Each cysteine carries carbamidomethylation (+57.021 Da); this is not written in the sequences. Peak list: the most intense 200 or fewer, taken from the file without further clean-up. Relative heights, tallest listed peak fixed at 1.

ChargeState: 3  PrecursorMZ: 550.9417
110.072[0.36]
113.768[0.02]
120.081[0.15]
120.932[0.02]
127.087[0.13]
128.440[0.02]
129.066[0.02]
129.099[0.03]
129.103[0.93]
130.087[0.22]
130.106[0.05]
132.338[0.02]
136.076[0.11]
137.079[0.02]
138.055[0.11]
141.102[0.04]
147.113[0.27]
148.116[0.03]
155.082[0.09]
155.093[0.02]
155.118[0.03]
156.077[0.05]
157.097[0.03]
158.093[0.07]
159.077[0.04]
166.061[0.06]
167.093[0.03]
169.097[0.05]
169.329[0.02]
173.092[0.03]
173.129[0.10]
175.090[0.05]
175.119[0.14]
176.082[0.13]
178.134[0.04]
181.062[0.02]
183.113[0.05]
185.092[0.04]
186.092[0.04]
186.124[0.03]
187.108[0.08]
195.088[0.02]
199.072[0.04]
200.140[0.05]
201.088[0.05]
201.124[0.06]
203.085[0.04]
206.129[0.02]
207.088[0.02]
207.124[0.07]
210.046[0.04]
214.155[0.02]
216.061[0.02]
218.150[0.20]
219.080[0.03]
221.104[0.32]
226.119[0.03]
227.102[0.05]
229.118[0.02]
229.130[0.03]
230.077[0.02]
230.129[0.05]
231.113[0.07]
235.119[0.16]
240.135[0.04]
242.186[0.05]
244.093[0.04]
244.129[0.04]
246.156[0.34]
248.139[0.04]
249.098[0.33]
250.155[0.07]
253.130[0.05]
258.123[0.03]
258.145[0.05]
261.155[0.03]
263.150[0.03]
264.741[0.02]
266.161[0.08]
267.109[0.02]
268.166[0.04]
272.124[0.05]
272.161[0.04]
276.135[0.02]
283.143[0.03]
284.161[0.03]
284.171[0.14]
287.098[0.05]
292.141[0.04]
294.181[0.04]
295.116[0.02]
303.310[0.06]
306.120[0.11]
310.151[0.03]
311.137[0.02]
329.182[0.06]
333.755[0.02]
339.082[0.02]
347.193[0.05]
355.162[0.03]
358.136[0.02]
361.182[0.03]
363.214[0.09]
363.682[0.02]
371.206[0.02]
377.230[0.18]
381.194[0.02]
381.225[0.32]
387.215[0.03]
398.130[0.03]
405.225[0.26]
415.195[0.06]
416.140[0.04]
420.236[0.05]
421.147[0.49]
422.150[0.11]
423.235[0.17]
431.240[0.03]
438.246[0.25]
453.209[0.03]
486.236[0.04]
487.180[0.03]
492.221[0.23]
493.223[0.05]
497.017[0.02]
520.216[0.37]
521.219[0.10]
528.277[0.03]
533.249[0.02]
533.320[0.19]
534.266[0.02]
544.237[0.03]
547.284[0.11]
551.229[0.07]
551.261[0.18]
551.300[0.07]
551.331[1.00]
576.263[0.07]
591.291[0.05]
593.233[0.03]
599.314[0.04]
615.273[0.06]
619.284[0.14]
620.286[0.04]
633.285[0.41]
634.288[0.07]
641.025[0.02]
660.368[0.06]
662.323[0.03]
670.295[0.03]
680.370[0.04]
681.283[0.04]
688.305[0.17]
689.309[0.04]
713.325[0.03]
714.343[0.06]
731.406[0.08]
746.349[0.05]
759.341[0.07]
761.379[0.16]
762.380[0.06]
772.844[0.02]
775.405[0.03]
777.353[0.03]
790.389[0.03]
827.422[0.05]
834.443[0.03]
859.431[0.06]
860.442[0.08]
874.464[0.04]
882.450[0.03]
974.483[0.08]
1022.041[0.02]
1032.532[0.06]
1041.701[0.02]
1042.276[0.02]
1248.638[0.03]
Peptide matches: {"(pyro)-QHGDVVSAIKGGGDEAK": "99%"}
PTMs: cyclisation to pyroglutamate on the N-terminus
Monoisotopic mass: 1649.8009 Da
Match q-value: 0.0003
Source protein: Na(+)/H(+) exchange regulatory cofactor NHE-RF1 (Nherf1, P70441)
Protein's organism: Mus musculus
Neutral mass: 1649.803 Da
Identified fragments: 129.103 [y1-18]; 421.147 [b4]; 633.285 [y7]; 520.216 [b5]; 110.072 [immonium H]; 249.098 [b2]; 221.104 [a2]; 147.113 [y1]; 492.221 [a5]; 130.087 [y1-17]; 218.150 [y2]; 688.305 [b7-18]; 761.379 [y8]; 619.284 [b6]; 306.120 [b3]; 422.150 [b4+i]; 521.219 [b5+i]; 634.288 [y7+i]; 759.341 [b8-18]; 576.263 [y6]; 329.182 [y3-18]; 1032.532 [y11]; 615.273 [y7-18]; 762.380 [y8+i]; 201.124 [y2-17]; 272.124 [int. GDV]; 200.140 [y2-18]; 493.223 [a5+i]; 347.193 [y3]; 258.145 [int. VSA]; 287.098 [int. GGGD]; 591.291 [a6]; 130.106 [y1-18+i]; 240.135 [int. VSA-18]; 689.309 [b7-18+i]; 874.464 [y9]; 272.161 [int. SAI]; 620.286 [b6+i]; 777.353 [b8]; 148.116 [y1+i]; 230.077 [int. GGD]; 381.194 [y8(2+)]

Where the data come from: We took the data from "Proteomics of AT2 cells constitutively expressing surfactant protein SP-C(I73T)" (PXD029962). Taxonomy: Mus musculus. Recorded for this sample: strain: C57BL/6J; material: isolated lung alveolar type 2 cells; genotype: Sftpc I73T knock-in (I73T/CreERT). Proteolysis: trypsin. Fragmentation: HCD; instrument: Q Exactive HF.